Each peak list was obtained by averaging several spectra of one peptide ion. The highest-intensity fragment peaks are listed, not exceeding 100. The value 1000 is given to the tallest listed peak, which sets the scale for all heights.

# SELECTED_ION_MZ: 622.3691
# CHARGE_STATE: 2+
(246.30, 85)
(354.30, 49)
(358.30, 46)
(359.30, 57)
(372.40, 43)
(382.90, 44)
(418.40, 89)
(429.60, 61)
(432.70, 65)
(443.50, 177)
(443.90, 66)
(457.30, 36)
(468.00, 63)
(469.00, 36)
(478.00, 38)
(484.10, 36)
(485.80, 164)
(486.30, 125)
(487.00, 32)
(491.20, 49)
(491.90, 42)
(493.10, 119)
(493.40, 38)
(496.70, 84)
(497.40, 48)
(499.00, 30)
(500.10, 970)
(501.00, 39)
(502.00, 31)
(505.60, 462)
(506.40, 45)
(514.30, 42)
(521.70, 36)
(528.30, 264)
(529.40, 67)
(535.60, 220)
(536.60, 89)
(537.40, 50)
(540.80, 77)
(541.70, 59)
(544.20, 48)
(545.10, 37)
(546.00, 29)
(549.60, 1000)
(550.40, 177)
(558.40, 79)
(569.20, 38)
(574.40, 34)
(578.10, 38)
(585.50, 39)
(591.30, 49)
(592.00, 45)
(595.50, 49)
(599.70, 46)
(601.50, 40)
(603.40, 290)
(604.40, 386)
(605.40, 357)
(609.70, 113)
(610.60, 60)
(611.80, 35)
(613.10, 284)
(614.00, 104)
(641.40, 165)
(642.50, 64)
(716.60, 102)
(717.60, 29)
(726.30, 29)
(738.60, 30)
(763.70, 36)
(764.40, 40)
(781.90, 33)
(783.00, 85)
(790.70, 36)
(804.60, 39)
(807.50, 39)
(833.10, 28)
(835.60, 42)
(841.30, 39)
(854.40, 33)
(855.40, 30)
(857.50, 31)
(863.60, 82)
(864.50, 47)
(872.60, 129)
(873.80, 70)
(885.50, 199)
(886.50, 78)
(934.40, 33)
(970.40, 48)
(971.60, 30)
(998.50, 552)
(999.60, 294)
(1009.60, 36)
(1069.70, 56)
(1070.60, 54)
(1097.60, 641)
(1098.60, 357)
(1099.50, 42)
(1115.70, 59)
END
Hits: {"YAHRIPFLVK": "confident, 99%"}
Modifications: none
Formula: C61H94N16O12
Calculated monoisotopic mass: 1242.7237 Da
Intensity explained: 54%
Backbone bonds with an ion: 8 of 9
Taxon: Escherichia coli
Order taken from the database: Y1-A2
Annotated peaks:
m/z 246.30: y2
m/z 359.30: y3
m/z 506.40: y4
m/z 603.40: y5
m/z 716.60: y6
m/z 872.60: y7
m/z 1009.60: y8
m/z 505.60: y8^2+
m/z 528.30: b4
m/z 641.40: b5
m/z 885.50: b7
m/z 443.50: b7^2+
m/z 998.50: b8
m/z 500.10: b8^2+
m/z 1097.60: b9
m/z 549.60: b9^2+
m/z 1069.70: a9
m/z 529.40: b4 13C
m/z 642.50: b5 13C
m/z 717.60: y6 13C
m/z 886.50: b7 13C
m/z 999.60: b8 13C
m/z 1098.60: b9 13C

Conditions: The sample was obtained from Escherichia coli. Acquired with CID fragmentation. The fragment scans are low resolution (about ±0.5 m/z).